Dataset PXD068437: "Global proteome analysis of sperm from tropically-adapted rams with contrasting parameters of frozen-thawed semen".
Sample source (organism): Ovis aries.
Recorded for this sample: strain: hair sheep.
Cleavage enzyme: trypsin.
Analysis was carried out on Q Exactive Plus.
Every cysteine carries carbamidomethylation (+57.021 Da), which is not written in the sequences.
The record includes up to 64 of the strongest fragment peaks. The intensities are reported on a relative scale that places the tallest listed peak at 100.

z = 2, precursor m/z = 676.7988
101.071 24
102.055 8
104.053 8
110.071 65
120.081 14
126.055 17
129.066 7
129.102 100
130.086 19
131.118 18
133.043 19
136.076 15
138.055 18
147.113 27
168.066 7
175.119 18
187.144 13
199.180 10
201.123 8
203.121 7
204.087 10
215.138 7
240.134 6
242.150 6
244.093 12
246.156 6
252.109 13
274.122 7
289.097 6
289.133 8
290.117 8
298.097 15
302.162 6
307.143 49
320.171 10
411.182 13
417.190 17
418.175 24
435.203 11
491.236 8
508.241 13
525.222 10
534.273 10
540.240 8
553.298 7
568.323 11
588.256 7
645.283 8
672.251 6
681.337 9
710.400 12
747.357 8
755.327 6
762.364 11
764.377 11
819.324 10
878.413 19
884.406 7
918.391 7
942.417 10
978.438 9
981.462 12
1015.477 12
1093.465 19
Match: ICHNM[+15.9949]FVQCK
Assignment confidence: near certain
Also possible: -
PTMs: oxidation on M5
Chemical formula: C56H89N17O16S3
Monoisotopic mass: 1351.5835 Da
Error: -0.4 ppm
Backbone bonds with an ion: 8 of 9
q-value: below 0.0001
From protein: Inactive ribonuclease-like protein 9 (JEQ12_017984, A0A836D054)
Protein's organism: Ovis aries
Observed mass: 1351.583 Da
Fragment matches: 101.071 (Q immonium), 104.053 (M immonium), 110.071 (H immonium), 120.081 (F immonium), 129.102 (y1-H2O), 130.086 (y1-NH3), 133.043 (C(cam) immonium), 147.113 (y1), 274.122 (b2), 289.133 (y2-H2O), 290.117 (y2-NH3), 307.143 (y2), 411.182 (b3), 417.190 (y3-H2O), 418.175 (y3-NH3), 435.203 (y3), 508.241 (y8-CH4SO++), 525.222 (b4), 534.273 (y4), 540.240 (y8++), 672.251 (b5), 681.337 (y5), 755.327 (b6-CH4SO), 764.377 (y6-CH4SO), 819.324 (b6), 878.413 (y7-CH4SO), 918.391 (b7), 942.417 (y7), 1015.477 (y8-CH4SO)